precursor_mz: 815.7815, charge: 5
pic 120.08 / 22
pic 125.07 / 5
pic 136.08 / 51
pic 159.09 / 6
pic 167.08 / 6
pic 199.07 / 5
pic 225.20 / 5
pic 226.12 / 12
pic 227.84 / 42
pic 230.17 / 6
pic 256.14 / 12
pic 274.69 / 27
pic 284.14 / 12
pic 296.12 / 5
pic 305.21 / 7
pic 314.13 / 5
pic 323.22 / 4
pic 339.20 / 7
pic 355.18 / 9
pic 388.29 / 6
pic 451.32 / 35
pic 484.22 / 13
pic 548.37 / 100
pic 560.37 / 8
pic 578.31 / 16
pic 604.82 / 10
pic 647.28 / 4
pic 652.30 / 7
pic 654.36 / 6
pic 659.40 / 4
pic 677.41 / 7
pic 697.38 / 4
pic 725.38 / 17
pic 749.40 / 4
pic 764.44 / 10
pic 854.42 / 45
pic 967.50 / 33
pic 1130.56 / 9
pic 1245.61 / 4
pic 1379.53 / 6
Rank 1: [+304.2071]-SEGFELYNNS[+79.9663]TQN[+0.9840]GSPESPQLPWAEYSEPK[+304.2071] [very low]; [+304.2071]-SEGFELYN[+0.9840]NS[+79.9663]TQNGSPESPQLPWAEYSEPK[+304.2071] [very low]; [+304.2071]-SEGFELYNNSTQNGS[+79.9663]PESPQLPWAEYSEPK[+304.2071] with an M+1 precursor [very low]; [+304.2071]-SEGFELYNNSTQNGSPES[+79.9663]PQLPWAEYSEPK[+304.2071] with an M+1 precursor [very low]
Annotation (first sequence): 120.08 -> Imm-F, 136.08 -> Imm-Y, 159.09 -> Imm-W, 226.12 -> int. PQ, 256.14 -> int. PW-CO, 274.69 -> y2++, 284.14 -> int. PW, 296.12 -> int. SPE-H2O, 305.21 -> cleaved tag, 314.13 -> int. SPE, 339.20 -> int. PQL, 355.18 -> int. PWA, 451.32 -> y1, 484.22 -> int. PWAE, 548.37 -> y2, 578.31 -> b3, 647.28 -> int. PWAEY, 659.40 -> y3-H2O, 677.41 -> y3, 697.38 -> a4, 725.38 -> b4, 764.44 -> y4, 854.42 -> b5, 967.50 -> b6, 1130.56 -> b7

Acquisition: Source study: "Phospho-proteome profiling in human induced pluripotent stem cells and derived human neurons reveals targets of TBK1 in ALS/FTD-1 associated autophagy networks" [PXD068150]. This one is from Homo sapiens. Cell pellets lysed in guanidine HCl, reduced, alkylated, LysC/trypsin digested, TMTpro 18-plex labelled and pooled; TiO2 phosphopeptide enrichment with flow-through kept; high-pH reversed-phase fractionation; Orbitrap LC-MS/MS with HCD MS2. The sample: method: TMTpro 18-plex, Orbitrap HCD MS2. Proteolytic enzyme: trypsin. The data were collected using HCD fragmentation.